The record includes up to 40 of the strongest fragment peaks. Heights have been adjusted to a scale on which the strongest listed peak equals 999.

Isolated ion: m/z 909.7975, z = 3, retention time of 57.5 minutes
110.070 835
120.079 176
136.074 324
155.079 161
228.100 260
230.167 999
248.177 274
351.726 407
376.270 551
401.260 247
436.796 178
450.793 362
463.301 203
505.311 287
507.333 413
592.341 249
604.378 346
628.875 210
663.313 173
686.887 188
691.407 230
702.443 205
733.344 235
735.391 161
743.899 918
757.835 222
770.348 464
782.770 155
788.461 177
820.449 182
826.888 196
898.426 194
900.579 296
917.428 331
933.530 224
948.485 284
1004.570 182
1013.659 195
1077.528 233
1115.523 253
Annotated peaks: 230.17 -> cleaved tag; 110.07 -> immonium H; 376.27 -> y1; 770.35 -> b13++; 917.43 -> b7; 1115.52 -> b9; 592.34 -> y3; 733.34 -> b5; 691.41 -> y4; 933.53 -> y6; 463.30 -> y2; 826.89 -> b14++; 820.45 -> y5; 1004.57 -> y7
What it could be:
  (tmt)-EESTGPSPTHTGELAAIEVESK(tmt) (99%)
Error: -11.3 ppm
Cleavages seen: 12 of 21
Precursor neutral mass: 2726.371 Da
Residues whose order the peaks leave open: E1-G5, P6-S7, P8-T9, H10-E13

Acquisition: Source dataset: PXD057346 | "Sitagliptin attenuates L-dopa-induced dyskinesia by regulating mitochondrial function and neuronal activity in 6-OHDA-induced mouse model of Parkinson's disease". Derived from Mus musculus. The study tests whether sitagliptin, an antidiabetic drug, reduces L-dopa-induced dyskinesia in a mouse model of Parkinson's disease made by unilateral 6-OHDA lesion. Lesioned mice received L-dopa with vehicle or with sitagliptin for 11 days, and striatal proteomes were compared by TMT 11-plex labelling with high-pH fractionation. Striatal proteins digested on S-Trap with trypsin/LysC, TMT 11-plex labelled, pooled, high-pH reversed-phase fractionated into 24 fractions; nanoLC on C18 with Orbitrap Exploris 240 plus FAIMS Pro (CV -45/-60), HCD MS/MS. Sample details: run type: fraction series; material: striatum; mixed conditions: vehicle + L-dopa and sitagliptin + L-dopa; fraction: fraction 09. Proteolysis: trypsin. The mass spectrometer used was Orbitrap Exploris 240, with HCD as the fragmentation method.